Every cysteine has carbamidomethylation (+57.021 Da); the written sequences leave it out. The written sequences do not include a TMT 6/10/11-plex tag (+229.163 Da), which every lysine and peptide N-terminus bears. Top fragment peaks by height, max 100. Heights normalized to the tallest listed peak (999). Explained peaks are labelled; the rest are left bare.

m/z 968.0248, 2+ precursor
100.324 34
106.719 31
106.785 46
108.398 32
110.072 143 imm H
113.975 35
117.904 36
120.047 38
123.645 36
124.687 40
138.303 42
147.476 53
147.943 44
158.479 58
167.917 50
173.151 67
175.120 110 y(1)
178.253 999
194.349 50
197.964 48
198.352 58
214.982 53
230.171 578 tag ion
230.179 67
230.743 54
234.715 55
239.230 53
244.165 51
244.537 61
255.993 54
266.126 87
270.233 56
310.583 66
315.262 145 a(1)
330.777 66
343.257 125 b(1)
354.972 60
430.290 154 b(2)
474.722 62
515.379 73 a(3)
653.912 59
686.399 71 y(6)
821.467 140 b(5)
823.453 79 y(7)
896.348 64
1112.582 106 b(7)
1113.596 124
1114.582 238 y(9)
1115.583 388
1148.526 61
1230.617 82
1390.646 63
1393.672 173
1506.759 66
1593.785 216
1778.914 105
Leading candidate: ISIYDYQHQQALAR [90%]
PTMs: only the fixed ones; Precursor mass error: +7.1 ppm; Cleavages seen: 6 of 13; Species: Desulfitobacterium hafniense; Residues whose order the peaks leave open: I3-D5, Y6-Q7, Q9-A13

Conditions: The biological source of the sample is Desulfitobacterium hafniense DCB-2. Sample conditions: strain: DCB-2; material: cells; extract: OFF-Gel peptide fraction; fraction: 10. Digestion: trypsin. Note that the data were acquired on Orbitrap Fusion Lumos with HCD fragmentation.